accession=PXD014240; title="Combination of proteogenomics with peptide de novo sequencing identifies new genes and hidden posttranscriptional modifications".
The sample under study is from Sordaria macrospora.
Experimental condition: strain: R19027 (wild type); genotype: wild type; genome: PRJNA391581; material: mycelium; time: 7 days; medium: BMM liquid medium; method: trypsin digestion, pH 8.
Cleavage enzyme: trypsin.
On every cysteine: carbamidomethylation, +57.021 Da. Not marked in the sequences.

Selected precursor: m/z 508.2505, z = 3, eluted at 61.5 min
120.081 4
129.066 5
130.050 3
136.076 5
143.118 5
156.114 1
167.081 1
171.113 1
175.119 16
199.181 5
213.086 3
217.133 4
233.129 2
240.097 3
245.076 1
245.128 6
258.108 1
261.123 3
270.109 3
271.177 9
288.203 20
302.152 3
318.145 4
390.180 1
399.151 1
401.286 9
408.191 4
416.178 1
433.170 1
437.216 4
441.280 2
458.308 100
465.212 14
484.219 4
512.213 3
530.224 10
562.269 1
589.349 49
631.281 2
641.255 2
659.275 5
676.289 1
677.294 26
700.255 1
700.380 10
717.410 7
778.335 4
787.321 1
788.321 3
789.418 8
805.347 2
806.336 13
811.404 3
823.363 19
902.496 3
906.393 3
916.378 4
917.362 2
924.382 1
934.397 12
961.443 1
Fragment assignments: [(175.119, "y1"), (288.203, "y2"), (401.286, "y3"), (458.308, "y4"), (589.349, "y5"), (717.410, "y6"), (245.128, "b2"), (408.191, "b3"), (465.212, "b4"), (562.269, "b5"), (677.294, "b6"), (806.336, "b7"), (934.397, "b8"), (271.177, "y2-NH3"), (441.280, "y4-NH3"), (700.380, "y6-NH3"), (390.180, "b3-H2O"), (659.275, "b6-H2O"), (788.321, "b7-H2O"), (916.378, "b8-H2O"), (917.362, "b8-NH3"), (217.133, "a2"), (437.216, "a4"), (778.335, "a7"), (906.393, "a8"), (143.118, "int GI-CO"), (171.113, "int GI"), (213.086, "int PD"), (233.129, "int PY-CO"), (240.097, "int EQ-H2O"), (245.076, "int DE"), (258.108, "int EQ"), (261.123, "int PY"), (270.109, "int GPD"), (302.152, "int MGI"), (318.145, "int PYG"), (399.151, "int GPDE"), (433.170, "int YGPD"), (530.224, "int PYGPD"), (120.081, "F immonium"), (136.076, "Y immonium")]
Interpretation: FPYGPDEQMGIIR
Certainty: 95%
Formula: C69H103N17O20S; Theoretical neutral mass: 1521.7286 Da; Mass error: +0.7 ppm; Explained intensity: 85%; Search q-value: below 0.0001; Source protein: Multicopper oxidase (SMACR_03042, A0A8S8ZTW7); Location: 430-442; Taxon: Sordaria macrospora; Neutral mass: 1521.730 Da